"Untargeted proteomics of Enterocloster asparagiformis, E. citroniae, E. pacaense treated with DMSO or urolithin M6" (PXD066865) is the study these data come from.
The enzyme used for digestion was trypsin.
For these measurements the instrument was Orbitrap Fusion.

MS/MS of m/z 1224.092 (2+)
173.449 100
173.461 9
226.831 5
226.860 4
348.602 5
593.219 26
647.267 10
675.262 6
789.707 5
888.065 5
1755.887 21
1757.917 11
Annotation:
1755.89  y16+
593.22  b5+
675.26  b6-NH3+
Likeliest peptide: DAYNEVPVQFAADAYDAIYAIK, probability 30%; else DAYNEVPVQFAADAYDAIYALK, probability 30%